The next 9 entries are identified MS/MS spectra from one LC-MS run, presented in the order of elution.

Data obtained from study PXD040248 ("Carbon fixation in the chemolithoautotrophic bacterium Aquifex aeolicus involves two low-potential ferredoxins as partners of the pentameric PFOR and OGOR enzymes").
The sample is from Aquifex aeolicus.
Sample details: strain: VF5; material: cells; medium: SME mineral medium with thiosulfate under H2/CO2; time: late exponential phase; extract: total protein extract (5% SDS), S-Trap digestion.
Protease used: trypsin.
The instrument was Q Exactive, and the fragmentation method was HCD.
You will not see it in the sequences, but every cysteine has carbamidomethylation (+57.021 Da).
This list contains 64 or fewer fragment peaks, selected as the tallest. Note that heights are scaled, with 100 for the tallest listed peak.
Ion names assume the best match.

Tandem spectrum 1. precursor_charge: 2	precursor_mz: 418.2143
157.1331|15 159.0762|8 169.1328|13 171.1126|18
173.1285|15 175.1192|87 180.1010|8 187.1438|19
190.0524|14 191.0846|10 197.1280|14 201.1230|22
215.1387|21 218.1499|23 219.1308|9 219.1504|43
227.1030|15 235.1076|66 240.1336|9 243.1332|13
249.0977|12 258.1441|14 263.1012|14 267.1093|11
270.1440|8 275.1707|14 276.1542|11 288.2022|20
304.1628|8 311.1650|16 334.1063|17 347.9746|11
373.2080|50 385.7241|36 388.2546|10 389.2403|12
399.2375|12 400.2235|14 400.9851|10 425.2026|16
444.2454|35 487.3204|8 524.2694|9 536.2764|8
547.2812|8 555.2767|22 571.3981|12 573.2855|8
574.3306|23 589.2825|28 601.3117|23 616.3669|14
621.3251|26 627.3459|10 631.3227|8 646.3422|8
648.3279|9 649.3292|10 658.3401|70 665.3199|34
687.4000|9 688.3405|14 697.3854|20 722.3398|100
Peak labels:
y2 +EK: 276.1542
y3 +I: 389.2403
y4 +M[Oxidation]: 536.2764
y5 +E: 665.3199
y6 +G: 722.3398
b2 +IG: 171.1126
y2-H2O: 258.1441
y6-CH4SO: 658.3401
Rank 1: IGEM[Oxidation]IEK (prob. 0.99)
Theoretical neutral mass: 834.4157 Da
Precursor mass error: -2.0 ppm
Backbone bonds with an ion: 5 of 6

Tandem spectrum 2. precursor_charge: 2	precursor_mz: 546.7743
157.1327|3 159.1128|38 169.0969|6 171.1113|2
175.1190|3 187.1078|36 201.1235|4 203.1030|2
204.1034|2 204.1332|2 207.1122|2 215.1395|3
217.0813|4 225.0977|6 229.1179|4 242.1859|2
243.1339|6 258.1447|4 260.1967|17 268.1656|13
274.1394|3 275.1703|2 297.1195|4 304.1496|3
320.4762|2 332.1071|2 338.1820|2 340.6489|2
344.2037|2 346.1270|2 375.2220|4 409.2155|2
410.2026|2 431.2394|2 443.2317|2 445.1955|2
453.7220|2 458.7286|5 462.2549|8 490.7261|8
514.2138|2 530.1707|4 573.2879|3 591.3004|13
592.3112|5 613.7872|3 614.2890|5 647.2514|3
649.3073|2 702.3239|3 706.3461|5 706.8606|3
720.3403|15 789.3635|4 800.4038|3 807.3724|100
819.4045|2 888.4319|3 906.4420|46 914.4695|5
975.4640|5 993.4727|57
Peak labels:
y2 +LK: 260.1967
y3 +D: 375.2220
y4 +S: 462.2549
y5 +E: 591.3004
y6 +E: 720.3403
y7 +S: 807.3724
y8 +V: 906.4420
y8++: 453.7220
y9 +S: 993.4727
b2 +VS: 187.1078
y2-H2O: 242.1859
y5-H2O: 573.2879
y6-H2O: 702.3239
y7-H2O: 789.3635
y8-H2O: 888.4319
y9-H2O: 975.4640
b2-H2O: 169.0969
b3-H2O: 268.1656
a2: 159.1128
internal DL-CO: 201.1235
internal SE: 217.0813
internal DL: 229.1179
internal SVS: 274.1394
internal ESD: 332.1071
internal SEE: 346.1270
internal VSEE: 445.1955
Rank 1: VSVSEESDLK (prob. 0.99)
Theoretical neutral mass: 1091.5346 Da
Precursor mass error: -0.5 ppm
Backbone bonds with an ion: 8 of 9

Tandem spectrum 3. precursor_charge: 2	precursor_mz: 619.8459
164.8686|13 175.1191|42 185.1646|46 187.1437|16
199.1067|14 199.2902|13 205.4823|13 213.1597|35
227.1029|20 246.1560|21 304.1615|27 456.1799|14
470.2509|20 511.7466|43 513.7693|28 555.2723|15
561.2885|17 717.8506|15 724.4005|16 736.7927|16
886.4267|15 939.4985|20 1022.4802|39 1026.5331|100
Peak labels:
y1 +R: 175.1191
y6: 724.4005
y9 +SGA: 939.4985
y9++: 470.2509
y10 +S: 1026.5331
y10++: 513.7693
b2 +VL: 213.1597
a2: 185.1646
Rank 1: VLSSGAEVHAIR (prob. 0.90)
Theoretical neutral mass: 1237.6779 Da
Precursor mass error: -0.5 ppm
Backbone bonds with an ion: 4 of 11

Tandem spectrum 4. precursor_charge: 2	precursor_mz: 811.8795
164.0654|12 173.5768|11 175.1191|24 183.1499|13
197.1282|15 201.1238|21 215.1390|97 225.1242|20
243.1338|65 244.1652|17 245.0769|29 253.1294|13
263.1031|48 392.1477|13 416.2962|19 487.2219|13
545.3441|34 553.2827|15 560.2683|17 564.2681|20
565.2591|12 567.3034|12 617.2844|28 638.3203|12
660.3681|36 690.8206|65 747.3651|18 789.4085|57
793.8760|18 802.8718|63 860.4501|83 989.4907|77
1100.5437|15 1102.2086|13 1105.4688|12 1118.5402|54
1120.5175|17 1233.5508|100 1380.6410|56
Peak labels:
y3 +LRK: 416.2962
y4 +E: 545.3441
y5 +D: 660.3681
y6 +E: 789.4085
y7 +A: 860.4501
y8 +E: 989.4907
y9 +E: 1118.5402
y10 +D: 1233.5508
y10++: 617.2844
y11 +F: 1380.6410
y11++: 690.8206
y12++ +L: 747.3651
b2 +EL: 243.1338
y9-H2O: 1100.5437
b2-H2O: 225.1242
b4-H2O: 487.2219
a2: 215.1390
precursor-H2O++: 802.8718
internal DE: 245.0769
internal FD: 263.1031
internal FDE: 392.1477
Rank 1: ELFDEEAEDELRK (prob. 0.99)
Theoretical neutral mass: 1621.7471 Da
Precursor mass error: -1.7 ppm
Backbone bonds with an ion: 10 of 12

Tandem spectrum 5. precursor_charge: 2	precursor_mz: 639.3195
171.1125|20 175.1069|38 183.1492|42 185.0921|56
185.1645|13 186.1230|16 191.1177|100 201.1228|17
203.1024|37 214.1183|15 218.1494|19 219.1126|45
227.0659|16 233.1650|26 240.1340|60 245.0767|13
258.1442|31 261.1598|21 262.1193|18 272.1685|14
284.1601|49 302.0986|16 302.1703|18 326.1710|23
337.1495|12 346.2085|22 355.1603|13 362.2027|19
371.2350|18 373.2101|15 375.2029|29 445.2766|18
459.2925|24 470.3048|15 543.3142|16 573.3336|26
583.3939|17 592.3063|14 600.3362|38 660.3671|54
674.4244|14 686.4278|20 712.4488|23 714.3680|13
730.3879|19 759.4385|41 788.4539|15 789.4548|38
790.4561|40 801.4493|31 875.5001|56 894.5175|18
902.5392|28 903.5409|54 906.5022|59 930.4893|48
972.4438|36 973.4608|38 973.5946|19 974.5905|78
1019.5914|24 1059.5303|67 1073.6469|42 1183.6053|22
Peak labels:
y4: 445.2766
y5 +Q: 573.3336
y7 +DI: 801.4493
y8 +E: 930.4893
y9 +E: 1059.5303
b2 +AF: 219.1126
a2: 191.1177
Rank 1: AFEEDIQNALK (prob. 0.98)
Theoretical neutral mass: 1276.6299 Da
Precursor mass error: -4.3 ppm
Backbone bonds with an ion: 5 of 10
Probable co-eluting peptide: IFNVAGQPIDEQGPVEAK/3 at m/z 638.00, with y2 218.1494, b2 261.1598, b3 375.2029, y5 543.3142, y6 600.3362, b7 730.3879

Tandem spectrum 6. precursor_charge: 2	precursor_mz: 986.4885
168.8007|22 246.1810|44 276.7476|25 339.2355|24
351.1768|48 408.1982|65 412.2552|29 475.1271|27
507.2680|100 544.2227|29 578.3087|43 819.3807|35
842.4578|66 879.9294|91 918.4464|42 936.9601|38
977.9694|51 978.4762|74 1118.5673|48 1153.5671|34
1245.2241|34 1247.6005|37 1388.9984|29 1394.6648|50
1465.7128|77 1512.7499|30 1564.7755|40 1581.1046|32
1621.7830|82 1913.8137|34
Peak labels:
y2 +VK: 246.1810
y7: 819.3807
y8 +V: 918.4464
y10 +SL: 1118.5673
y11 +E: 1247.6005
y12 +F: 1394.6648
y13 +A: 1465.7128
y14 +V: 1564.7755
y15 +G: 1621.7830
y16++ +H: 879.9294
y17++ +N: 936.9601
b3 +VNH: 351.1768
b4 +G: 408.1982
b5 +V: 507.2680
b6 +A: 578.3087
precursor-NH3++: 977.9694
precursor-NH3++ 13C: 978.4762
Rank 1: VNHGVAFESLVDDEDVVK (prob. 0.99)
Theoretical neutral mass: 1970.9585 Da
Precursor mass error: +2.0 ppm
Backbone bonds with an ion: 11 of 17

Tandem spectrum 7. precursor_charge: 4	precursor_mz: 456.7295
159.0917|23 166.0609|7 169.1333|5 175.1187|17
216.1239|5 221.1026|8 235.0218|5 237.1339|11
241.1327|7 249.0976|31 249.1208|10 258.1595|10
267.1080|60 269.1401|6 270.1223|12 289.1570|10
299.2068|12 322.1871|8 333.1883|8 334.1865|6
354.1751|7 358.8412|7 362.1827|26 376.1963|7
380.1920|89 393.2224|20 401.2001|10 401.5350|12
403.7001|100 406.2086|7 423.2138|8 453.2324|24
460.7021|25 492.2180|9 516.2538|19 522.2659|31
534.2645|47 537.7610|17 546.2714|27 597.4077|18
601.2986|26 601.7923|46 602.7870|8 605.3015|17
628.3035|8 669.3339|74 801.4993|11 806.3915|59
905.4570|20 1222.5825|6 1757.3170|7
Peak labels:
y1 +R: 175.1187
y2 +F: 322.1871
y3 +A: 393.2224
y4 +E: 522.2659
y5 +F: 669.3339
y6 +H: 806.3915
y6++: 403.7001
y7 +V: 905.4570
y7++: 453.2324
y8++ +W: 546.2714
b2 +EH: 267.1080
b3 +I: 380.1920
b5 +PG: 534.2645
b6 +A: 605.3015
y3-NH3: 376.1963
y8-NH3++: 537.7610
y9-H2O++: 601.2986
y9-NH3++: 601.7923
b2-H2O: 249.0976
b3-H2O: 362.1827
b5-H2O: 516.2538
internal VH: 237.1339
internal PGAQ: 354.1751
internal WVH: 423.2138
immonium W: 159.0917
Rank 1: EHIPGAQWVHFEAFR (prob. 0.99)
Theoretical neutral mass: 1822.8903 Da
Precursor mass error: -0.8 ppm
Backbone bonds with an ion: 12 of 14

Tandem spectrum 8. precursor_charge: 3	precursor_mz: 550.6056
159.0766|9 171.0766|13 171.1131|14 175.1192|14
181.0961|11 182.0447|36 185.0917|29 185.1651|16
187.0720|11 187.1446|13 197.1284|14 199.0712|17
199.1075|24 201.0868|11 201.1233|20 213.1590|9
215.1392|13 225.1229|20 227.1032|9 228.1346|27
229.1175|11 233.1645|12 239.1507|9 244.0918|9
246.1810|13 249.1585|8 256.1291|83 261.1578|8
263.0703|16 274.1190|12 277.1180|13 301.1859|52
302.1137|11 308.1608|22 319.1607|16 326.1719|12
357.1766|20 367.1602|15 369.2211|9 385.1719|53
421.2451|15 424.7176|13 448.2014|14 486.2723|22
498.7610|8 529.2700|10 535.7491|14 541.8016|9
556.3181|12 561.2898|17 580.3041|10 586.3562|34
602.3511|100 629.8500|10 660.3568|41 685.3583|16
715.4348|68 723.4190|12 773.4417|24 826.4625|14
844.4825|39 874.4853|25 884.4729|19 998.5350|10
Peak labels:
y6: 586.3562
y7 +H: 723.4190
y9 +QF: 998.5350
y10++ +I: 556.3181
y11++ +F: 629.8500
b2 +DM[Oxidation]: 263.0703
y2-NH3: 201.1233
y12-H2O++: 685.3583
b2-CH4SO: 199.0712
precursor-CH4SO+++: 529.2700
Rank 1: DM[Oxidation]EFIQFHPTGLAK (prob. 0.90)
Theoretical neutral mass: 1648.7919 Da
Precursor mass error: +1.8 ppm
Backbone bonds with an ion: 6 of 13

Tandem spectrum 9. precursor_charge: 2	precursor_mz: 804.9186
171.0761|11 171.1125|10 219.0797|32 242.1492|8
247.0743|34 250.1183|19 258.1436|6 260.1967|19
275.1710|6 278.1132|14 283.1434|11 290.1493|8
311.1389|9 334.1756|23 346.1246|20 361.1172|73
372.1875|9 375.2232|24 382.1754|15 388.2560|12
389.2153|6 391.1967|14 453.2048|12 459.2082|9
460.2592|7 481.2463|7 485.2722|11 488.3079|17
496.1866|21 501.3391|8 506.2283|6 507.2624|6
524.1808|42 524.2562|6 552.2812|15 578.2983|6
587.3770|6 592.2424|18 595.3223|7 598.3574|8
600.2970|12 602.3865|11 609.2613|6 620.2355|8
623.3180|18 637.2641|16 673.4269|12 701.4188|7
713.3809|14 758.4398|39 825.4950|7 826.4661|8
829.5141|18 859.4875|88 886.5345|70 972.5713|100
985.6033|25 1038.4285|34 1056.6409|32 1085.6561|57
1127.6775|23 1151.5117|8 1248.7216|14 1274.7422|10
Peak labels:
y2 +LK: 260.1967
y3 +D: 375.2232
y4 +I: 488.3079
y5 +V: 587.3770
y6 +N: 701.4188
y7 +G: 758.4398
y8 +T: 859.4875
y9 +I: 972.5713
y10 +L: 1085.6561
y11 +Y: 1248.7216
b2 +DM: 247.0743
b3 +N: 361.1172
b4 +Y: 524.1808
b5 +L: 637.2641
b5-NH3: 620.2355
a2: 219.0797
a4: 496.1866
internal NY-CO: 250.1183
internal NY: 278.1132
internal TGNV: 372.1875
internal NYL: 391.1967
Rank 1: DMNYLITGNVIDLK (prob. 0.99)
Theoretical neutral mass: 1607.8229 Da
Precursor mass error: -0.2 ppm
Backbone bonds with an ion: 11 of 13
Probable co-eluting peptide: AVYFAAVGGVATLLQK/2 at m/z 804.46, with b2 171.1125, y2 275.1710, b3 334.1756, y3 388.2560, b4 481.2463, y4 501.3391, b5 552.2812, y5 602.3865, b6 623.3180, y6 673.4269, y8 829.5141, y9 886.5345, y10 985.6033, y11 1056.6409, y12 1127.6775, y13 1274.7422